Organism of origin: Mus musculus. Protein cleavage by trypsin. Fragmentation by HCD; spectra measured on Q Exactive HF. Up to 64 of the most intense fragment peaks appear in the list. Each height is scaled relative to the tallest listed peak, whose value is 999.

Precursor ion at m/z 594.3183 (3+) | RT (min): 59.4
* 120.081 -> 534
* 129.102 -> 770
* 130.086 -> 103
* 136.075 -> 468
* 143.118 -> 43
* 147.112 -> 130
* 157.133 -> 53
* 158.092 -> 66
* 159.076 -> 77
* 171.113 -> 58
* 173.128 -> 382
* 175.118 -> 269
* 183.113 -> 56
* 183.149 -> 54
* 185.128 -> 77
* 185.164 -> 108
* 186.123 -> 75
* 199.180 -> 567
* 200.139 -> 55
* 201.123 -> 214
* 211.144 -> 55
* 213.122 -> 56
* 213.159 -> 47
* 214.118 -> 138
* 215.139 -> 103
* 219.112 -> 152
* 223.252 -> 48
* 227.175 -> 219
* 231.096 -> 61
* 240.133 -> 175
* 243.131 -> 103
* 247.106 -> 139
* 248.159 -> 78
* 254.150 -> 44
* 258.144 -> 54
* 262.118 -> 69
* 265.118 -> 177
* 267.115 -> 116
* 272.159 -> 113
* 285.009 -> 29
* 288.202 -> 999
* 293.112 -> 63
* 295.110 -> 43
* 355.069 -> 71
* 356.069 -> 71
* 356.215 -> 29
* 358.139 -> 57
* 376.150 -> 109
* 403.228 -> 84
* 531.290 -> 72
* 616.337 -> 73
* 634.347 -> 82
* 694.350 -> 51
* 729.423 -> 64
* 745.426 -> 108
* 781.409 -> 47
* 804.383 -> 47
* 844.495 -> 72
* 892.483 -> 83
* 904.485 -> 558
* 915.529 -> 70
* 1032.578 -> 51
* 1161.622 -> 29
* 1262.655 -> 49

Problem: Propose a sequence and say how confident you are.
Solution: LLEYTEKPLYQN[+0.9840]LR, confident

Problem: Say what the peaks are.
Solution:
Imm-Y: 136.075
y1-NH3: 158.092
y1: 175.118
a2: 199.180
b2: 227.175
y2: 288.202
b3: 356.215
y3: 403.228
y4: 531.290
y5: 694.350
y7: 904.485
y8: 1032.578
y9: 1161.622